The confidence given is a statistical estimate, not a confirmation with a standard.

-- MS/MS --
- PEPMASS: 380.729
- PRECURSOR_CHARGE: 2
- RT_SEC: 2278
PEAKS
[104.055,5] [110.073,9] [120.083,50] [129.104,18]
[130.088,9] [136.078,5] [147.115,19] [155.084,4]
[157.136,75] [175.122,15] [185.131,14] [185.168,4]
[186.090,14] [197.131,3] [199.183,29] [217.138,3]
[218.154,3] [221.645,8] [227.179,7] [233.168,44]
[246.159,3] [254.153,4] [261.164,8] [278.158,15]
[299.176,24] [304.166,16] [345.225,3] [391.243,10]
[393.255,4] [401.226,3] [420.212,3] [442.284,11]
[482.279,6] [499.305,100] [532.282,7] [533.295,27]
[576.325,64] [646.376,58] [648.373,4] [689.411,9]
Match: ALGQLMK (confident)
Elemental formula: C33H61N9O9S; Calculated mass: 759.4313 Da; Explained intensity: 36%; From protein: DNA-binding protein (BTBSAS_100025, A0A291BV87); Position in protein: 271-277; Organism: Brochothrix thermosphacta; Observed mass: 759.443 Da; Order taken from the database: G3-Q4
Assigned peaks:
104.055 immonium M
129.104 y1-H2O
130.088 y1-NH3
147.115 y1
157.136 a2
185.131 b2
278.158 y2
299.176 internal-LGQ
391.243 y3
576.325 y5
689.411 y6

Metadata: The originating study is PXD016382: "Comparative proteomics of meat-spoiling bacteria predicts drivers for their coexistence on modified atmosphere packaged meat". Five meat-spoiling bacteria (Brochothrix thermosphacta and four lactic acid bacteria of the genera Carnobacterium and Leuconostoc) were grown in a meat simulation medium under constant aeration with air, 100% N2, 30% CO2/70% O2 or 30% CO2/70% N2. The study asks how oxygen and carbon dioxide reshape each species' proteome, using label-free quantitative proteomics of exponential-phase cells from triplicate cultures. Recorded for this sample: material: bacterial cells; medium: meat simulation medium; time: exponential growth phase. The protease here was trypsin. Fragmentation was carried out by HCD, with Q Exactive HF-X as the instrument.